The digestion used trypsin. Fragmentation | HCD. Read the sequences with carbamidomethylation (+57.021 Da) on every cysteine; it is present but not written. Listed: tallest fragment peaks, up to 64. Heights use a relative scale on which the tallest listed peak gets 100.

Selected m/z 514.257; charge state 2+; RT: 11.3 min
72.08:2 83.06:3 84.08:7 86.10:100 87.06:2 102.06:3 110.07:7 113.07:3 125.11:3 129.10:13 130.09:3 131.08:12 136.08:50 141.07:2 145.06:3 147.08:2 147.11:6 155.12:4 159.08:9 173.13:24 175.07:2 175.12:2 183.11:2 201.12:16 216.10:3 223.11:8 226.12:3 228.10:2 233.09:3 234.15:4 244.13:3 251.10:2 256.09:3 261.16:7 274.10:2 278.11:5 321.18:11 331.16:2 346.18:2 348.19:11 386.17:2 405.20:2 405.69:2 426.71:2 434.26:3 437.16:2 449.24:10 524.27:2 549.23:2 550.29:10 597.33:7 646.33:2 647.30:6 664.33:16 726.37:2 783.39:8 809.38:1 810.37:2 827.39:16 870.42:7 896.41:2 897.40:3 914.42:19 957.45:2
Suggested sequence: LSYNTTSNK (0.99)
Chemical formula: C43H70N12O17
Monoisotopic mass: 1026.4982 Da
Share of listed intensity explained: 74%
Backbone bonds with an ion: 8 of 8
Order taken from the database: none
Identified fragments:
84.08: imm. K-NH3
86.10: imm. L/I
87.06: imm. N
129.10: y1-H2O
130.09: y1-NH3
136.08: imm. Y
147.11: y1
173.13: a2
183.11: b2-H2O
201.12: b2
216.10: int. NT
223.11: int. SY-CO
233.09: int. SY-H2O
244.13: y2-NH3
251.10: int. SY
261.16: y2
278.11: int. YN
331.16: y3-NH3
346.18: b3-H2O
348.19: y3
405.69: y7-NH3++
449.24: y4
550.29: y5
647.30: y6-NH3
664.33: y6
809.38: y7-H2O
810.37: y7-NH3
827.39: y7
896.41: y8-H2O
897.40: y8-NH3
914.42: y8